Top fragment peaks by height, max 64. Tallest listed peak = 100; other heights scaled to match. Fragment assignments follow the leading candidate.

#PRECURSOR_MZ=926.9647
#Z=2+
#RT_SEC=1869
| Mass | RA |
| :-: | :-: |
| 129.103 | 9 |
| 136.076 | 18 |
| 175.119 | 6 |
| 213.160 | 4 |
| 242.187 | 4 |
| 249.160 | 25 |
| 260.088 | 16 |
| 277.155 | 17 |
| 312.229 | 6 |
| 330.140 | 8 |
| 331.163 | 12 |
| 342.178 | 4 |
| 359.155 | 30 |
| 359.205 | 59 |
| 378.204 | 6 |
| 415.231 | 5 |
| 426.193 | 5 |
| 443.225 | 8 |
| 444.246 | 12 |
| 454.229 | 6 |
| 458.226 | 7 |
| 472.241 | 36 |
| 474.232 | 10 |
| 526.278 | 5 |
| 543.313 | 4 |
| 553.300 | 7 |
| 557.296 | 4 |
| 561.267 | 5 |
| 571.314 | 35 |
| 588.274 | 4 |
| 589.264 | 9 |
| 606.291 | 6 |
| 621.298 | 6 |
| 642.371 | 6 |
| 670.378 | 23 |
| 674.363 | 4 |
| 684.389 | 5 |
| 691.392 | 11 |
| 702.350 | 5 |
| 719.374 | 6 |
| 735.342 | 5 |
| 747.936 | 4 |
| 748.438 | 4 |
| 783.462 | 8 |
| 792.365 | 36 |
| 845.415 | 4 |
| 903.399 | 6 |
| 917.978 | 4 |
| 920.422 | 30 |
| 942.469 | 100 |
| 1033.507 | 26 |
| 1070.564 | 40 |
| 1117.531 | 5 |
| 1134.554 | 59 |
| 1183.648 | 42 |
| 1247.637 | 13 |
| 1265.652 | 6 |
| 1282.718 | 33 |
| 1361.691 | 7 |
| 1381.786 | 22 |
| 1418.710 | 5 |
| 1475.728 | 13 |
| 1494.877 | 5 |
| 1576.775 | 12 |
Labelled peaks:
y1 +R 175.12
y3 +PS 359.21
y4 +D 474.23
y5 +F 621.30
y6 +N 735.34
y7 +G 792.37
y8 +Q 920.42
y9 +L 1033.51
y10 +T 1134.55
y11 +I 1247.64
y12 +N 1361.69
y13 +G 1418.71
y14 +G 1475.73
y15 +T 1576.78
b2 +YL 277.16
b3 +T 378.20
b6 +GGN 606.29
b7 +I 719.37
y3-NH3 342.18
y8-NH3 903.40
y10-NH3 1117.53
b6-H2O 588.27
b6-NH3 589.26
b7-NH3 702.35
a2 249.16
TGGN internal 330.14
imm. Y 136.08
Call: YLTGGNITLQGNFDPSR [99%]
Formula: C81H125N23O27; Calculated monoisotopic mass: 1851.9115 Da; Bond coverage: 14 of 16; From protein: Uroporphyrinogen decarboxylase (hemE, F0R9P1); Observed mass: 1851.915 Da; Order not fixed by the main ion series: Y1-L2, P15-S16
Looks chimeric with: SGDVLVVLKPGYISYSR (2+, m/z 927.02): b3 260.09, b4 359.16, b5 472.24, b7 670.38, b8 783.46, y7 845.42, y8 942.47, y9 1070.56, y10 1183.65, y11 1282.72, y12 1381.79, y13 1494.88

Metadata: Species listed for the study: Cellulophaga lytica and Pseudosulfitobacter pseudonitzschiae. Conditions of this sample: material: cells from agar colonies; medium: RMAR agar (1.2% agar). The peptides result from digestion with trypsin. Precursors were fragmented using HCD; instrument: Orbitrap Exploris 480.